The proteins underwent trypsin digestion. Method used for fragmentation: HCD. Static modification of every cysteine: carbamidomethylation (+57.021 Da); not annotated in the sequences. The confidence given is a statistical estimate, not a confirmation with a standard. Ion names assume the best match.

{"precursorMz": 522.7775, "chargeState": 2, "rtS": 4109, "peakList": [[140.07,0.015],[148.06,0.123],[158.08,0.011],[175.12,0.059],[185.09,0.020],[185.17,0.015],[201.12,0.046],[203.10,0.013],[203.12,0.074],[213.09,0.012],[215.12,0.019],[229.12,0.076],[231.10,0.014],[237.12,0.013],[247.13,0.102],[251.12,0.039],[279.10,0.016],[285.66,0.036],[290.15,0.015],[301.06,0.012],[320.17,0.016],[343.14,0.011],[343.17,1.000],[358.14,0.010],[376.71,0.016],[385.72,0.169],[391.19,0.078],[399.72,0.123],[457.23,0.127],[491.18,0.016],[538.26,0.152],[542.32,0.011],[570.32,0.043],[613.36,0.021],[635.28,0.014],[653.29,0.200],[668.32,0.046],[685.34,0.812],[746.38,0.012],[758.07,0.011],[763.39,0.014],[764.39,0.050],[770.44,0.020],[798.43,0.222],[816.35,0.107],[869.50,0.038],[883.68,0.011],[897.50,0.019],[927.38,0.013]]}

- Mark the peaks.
  148.06: y1 +E, 247.13: y2 +V, 320.17: b2 +RY, 457.23: b3 +H, 570.32: b4 +L, 285.66: b4²⁺, 685.34: b5 +D, 343.17: b5²⁺, 798.43: b6 +I, 399.72: b6²⁺, 897.50: b7 +V, 229.12: y2-H2O, 668.32: b5-NH3, 542.32: a4, 869.50: a7

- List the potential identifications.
  RYHLDIVE
How sure: 0.99
Could also be: none
Probable co-eluting peptide: ETYDFTDR (2+), giving 175.12: y1, 231.10: b2, 290.15: y2, 391.19: y3, 538.26: y4, 653.29: y5, 816.35: y6